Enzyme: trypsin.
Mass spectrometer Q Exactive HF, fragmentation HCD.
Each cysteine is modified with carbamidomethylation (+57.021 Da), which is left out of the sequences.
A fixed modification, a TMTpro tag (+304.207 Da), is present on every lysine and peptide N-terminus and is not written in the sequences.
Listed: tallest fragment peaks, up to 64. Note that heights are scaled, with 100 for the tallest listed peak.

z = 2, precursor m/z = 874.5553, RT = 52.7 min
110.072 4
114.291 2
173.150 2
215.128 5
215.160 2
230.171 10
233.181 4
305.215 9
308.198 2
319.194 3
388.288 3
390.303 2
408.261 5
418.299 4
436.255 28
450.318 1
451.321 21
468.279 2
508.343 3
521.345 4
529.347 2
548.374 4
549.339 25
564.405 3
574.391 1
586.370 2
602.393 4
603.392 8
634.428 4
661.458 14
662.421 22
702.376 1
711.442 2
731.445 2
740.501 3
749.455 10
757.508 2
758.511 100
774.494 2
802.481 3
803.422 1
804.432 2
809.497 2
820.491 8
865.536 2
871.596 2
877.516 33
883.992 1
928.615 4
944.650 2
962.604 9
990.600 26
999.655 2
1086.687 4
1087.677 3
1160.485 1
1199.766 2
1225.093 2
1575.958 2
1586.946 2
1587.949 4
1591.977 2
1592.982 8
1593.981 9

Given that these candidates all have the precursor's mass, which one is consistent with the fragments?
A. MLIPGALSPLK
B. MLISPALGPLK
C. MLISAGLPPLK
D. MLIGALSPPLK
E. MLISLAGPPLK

Best fit: C

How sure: 0.99
What each peak is: 305.215 = intact tag; 308.198 = int LPP; 408.261 = a1; 436.255 = b1; 451.321 = y1; 521.345 = a2; 549.339 = b2; 564.405 = y2; 634.428 = a3; 661.458 = y3; 662.421 = b3; 731.445 = b4-H2O; 740.501 = y4-H2O; 749.455 = b4; 758.511 = y4; 802.481 = b5-H2O; 820.491 = b5; 871.596 = y5; 877.516 = b6; 928.615 = y6; 962.604 = a7; 990.600 = b7; 999.655 = y7; 1086.687 = y8; 1199.766 = y9